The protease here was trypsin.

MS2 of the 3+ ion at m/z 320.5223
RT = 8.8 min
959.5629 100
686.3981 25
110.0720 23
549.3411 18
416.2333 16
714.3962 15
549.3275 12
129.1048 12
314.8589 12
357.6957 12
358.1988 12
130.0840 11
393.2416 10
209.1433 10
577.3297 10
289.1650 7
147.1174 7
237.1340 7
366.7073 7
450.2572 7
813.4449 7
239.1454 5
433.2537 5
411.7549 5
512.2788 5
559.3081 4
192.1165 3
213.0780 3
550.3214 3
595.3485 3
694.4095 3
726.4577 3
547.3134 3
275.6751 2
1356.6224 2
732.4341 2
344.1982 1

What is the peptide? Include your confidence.
HVRPSHVK
Confidence in the match: almost certain

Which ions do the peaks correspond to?
imm. H = 110.0720 | y1-H2O = 129.1048 | y1-NH3 = 130.0840 | y1 = 147.1174 | y3++ = 192.1165 | a2 = 209.1433 | b2 = 237.1340 | b5++ = 289.1650 | p-NH3+++ = 314.8589 | b6++ = 357.6957 | b3 = 393.2416 | y7++ = 411.7549 | y5-H2O = 549.3275 | y5-NH3 = 550.3214 | b5-H2O = 559.3081 | b5 = 577.3297 | a6 = 686.3981 | b6 = 714.3962 | b7 = 813.4449 | p = 959.5629

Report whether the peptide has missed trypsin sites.
None were missed.

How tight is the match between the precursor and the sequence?
A theoretical m/z of 320.5226 puts the error at -1.1 ppm.

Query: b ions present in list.
b2, b3, b5, b6 and b7.

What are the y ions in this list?
y1, y3 and y7.